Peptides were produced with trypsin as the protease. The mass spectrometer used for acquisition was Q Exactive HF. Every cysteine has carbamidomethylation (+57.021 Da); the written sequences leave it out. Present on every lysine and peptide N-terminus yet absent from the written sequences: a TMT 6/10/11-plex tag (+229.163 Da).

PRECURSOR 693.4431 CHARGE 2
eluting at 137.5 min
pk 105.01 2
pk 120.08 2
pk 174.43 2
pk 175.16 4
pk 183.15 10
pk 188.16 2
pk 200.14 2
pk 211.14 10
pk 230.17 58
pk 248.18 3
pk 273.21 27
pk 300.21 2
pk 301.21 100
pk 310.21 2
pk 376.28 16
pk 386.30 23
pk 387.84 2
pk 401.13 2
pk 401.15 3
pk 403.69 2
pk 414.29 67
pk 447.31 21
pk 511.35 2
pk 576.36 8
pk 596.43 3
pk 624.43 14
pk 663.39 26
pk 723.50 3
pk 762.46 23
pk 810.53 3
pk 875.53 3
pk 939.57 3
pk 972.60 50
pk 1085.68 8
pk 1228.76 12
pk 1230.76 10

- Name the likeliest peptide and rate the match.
  ALPIVSEAK
How sure: 0.99

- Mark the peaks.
  - y1, 376.28
- y2, 447.31
- y3, 576.36
- y4, 663.39
- y5, 762.46
- y6, 875.53
- y7, 972.60
- y8, 1085.68
- b1, 301.21
- b2, 414.29
- b3, 511.35
- b4, 624.43
- b5, 723.50
- b6, 810.53
- b7, 939.57
- a1, 273.21
- a2, 386.30
- a4, 596.43
- int(LP-CO), 183.15
- int(LP), 211.14
- int(PIV), 310.21
- tag ion, 230.17